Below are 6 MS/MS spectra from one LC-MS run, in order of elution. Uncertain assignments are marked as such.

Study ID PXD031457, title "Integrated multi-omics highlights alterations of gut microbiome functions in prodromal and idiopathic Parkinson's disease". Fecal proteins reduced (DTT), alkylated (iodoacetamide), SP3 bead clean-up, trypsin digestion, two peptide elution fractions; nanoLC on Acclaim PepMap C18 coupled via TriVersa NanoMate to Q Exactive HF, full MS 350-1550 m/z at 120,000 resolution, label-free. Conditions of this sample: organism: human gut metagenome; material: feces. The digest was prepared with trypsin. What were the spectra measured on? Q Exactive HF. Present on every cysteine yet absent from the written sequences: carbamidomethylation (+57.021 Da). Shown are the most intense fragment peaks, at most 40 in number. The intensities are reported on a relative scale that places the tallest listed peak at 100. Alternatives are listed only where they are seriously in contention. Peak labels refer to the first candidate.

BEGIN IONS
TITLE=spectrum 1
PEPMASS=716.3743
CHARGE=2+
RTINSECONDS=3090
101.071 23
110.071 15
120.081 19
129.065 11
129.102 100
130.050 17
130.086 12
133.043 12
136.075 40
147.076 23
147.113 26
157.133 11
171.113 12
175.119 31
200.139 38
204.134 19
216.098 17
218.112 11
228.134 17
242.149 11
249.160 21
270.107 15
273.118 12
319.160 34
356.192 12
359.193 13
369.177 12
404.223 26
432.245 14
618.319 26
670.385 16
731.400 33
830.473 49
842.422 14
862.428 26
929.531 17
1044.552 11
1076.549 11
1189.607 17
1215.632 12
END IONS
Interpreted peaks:
  175.119 y1 +R
  404.223 y4 +TAG
  618.319 y6 +VD
  731.400 y7 +I
  830.473 y8 +V
  929.531 y9 +V
  1044.552 y10 +D
  1215.632 y12 +GN
  216.098 b2 +TN
  273.118 b3 +G
Likeliest peptide: TNGNDVVIVDTAGR picked at isotope +1, 0.90

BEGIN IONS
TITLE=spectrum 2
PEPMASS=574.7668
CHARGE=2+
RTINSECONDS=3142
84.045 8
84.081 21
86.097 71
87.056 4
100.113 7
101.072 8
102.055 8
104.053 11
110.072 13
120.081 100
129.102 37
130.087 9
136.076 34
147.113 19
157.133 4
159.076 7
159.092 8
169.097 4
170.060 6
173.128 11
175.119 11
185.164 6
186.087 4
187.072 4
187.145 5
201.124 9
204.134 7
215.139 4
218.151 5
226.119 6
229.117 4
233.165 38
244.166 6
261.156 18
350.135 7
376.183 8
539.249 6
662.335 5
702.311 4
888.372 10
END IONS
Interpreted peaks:
  147.113 y1 +K
  539.249 y4 +YDN
  702.311 y5 +Y
  261.156 b2 +FL
  376.183 b3 +N(+0.98)
  888.372 b7
  129.102 y1-H2O
  130.087 y1-NH3
  233.165 a2
  159.076 int. N(+0.98)A-CO
  187.072 int. N(+0.98)A
  201.124 int. LN(+0.98)-CO
  229.117 int. LN(+0.98)
  350.135 int. N(+0.98)AY
  84.081 imm K-NH3
  86.097 imm L/I
  87.056 imm N
  120.081 imm F
  136.076 imm Y
Likeliest peptide: FLN(+0.98)AYYDNK, 0.98

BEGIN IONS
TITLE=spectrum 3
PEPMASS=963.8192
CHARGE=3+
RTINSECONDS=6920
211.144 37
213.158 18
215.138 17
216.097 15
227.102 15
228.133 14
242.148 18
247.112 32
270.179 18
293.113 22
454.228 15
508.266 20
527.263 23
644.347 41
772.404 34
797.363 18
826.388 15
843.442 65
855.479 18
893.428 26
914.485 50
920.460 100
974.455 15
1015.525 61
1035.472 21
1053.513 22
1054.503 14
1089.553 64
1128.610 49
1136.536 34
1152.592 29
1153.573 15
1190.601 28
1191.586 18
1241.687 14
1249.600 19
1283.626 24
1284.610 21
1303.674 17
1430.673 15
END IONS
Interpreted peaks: -
Likeliest peptide: unknown

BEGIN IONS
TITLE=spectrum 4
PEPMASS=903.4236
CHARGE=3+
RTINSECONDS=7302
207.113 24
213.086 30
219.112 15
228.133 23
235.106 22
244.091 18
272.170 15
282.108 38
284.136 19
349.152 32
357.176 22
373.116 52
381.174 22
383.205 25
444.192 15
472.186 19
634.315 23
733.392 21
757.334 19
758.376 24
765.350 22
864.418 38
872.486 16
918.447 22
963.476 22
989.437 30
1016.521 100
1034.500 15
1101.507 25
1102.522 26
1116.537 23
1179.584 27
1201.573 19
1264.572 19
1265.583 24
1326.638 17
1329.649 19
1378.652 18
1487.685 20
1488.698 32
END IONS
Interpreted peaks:
  634.315 y5
  733.392 y6 +V
  1016.521 y8 +PW
  1487.685 y12
  989.437 b9
  1488.698 y12 M+1
Likeliest peptide: MLVCAEDLGMVPDCVPWVMNELK picked at isotope +2, 0.60 / something unlisted, 0.40

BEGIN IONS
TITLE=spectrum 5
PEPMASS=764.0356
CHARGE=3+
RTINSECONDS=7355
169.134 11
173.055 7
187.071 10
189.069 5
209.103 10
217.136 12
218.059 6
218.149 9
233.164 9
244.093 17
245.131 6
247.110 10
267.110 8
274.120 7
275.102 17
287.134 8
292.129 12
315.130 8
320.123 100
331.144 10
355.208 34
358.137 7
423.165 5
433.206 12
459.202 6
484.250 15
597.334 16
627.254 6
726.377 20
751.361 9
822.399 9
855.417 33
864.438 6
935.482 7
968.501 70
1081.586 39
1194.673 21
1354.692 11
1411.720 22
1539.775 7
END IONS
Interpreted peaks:
  218.149 y2 +AK
  355.208 y3 +H
  484.250 y4 +E
  597.334 y5 +L
  726.377 y6 +E
  855.417 y7 +E
  968.501 y8 +L
  1081.586 y9 +I
  1194.673 y10 +L
  1354.692 y11 +C
  1411.720 y12 +G
  1539.775 y14 +GA
  173.055 b2 +DG
  320.123 b3 +F
  433.206 b4 +I
  292.129 a3
  187.071 int. GE
  189.069 int. MG
  209.103 int. HA
  217.136 int. IM-CO
  218.059 int. GC
  244.093 int. GEG
  245.131 int. IM
  267.110 int. EH
  274.120 int. CL
  315.130 int. GEGA
  331.144 int. GCL
Likeliest peptide: DGFIMGEGAGCLILEELEHAK picked at isotope +1, 0.99

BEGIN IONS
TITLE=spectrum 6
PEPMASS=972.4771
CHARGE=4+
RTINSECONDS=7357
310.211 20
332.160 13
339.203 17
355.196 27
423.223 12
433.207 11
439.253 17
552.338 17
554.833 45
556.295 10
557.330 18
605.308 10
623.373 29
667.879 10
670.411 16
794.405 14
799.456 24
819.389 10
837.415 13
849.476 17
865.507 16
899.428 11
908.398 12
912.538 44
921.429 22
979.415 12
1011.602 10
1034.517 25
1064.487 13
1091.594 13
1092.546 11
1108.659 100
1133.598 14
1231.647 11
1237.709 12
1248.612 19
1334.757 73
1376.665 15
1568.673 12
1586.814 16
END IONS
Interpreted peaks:
  557.330 y5
  670.411 y6 +L
  799.456 y7 +E
  912.538 y8 +I
  1011.602 y9 +V
  1108.659 y10 +P
  554.833 y10(2+)
  1237.709 y11 +E
  1334.757 y12 +P
  667.879 y12(2+)
  908.398 b16(2+)
  355.196 y3-H2O
  1133.598 y20-NH3(2+)
  332.160 b3-H2O
  433.207 b4-H2O
  819.389 b8-H2O
  979.415 b9-H2O
  1064.487 b19-NH3(2+)
  310.211 int. PVI
  423.223 int. PEPV
  439.253 int. EPVI
  552.338 int. PVILE
  623.373 int. PVIELA
Likeliest peptide: FTTTGDTICDEQHPVILESMEFPEPVIELAIEPK picked at isotope +1, 0.90